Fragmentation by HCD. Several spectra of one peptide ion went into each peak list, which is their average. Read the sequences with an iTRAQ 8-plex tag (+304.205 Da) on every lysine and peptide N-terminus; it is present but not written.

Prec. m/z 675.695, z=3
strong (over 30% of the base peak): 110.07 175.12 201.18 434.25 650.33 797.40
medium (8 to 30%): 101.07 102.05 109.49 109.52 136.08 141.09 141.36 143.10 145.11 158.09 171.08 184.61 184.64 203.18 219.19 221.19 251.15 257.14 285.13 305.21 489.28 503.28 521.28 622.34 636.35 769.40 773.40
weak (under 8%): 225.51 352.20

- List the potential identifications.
  ESEFLQTLHFNSLR (confidence 99%)

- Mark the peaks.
  immonium H (110.07) | b3 (650.33) | b1 (434.25) | b4 (797.40) | y1 (175.12) | y5 (636.35) | a3 (622.34) | b2 (521.28) | internal HF (285.13) | internal HF-CO (257.14) | y6 (773.40) | internal LH (251.15) | a4 (769.40) | y4 (489.28) | y1-NH3 (158.09) | immonium Q (101.07) | b2-H2O (503.28) | tag ion (305.21) | immonium E (102.05) | internal TLH (352.20)

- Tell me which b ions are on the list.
  b1, b2, b3 and b4.

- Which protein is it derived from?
  ATP sulfurylase 1, chloroplastic (APS1, Q9LIK9), residues 108 to 121.

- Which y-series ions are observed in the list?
  y1, y4, y5 and y6.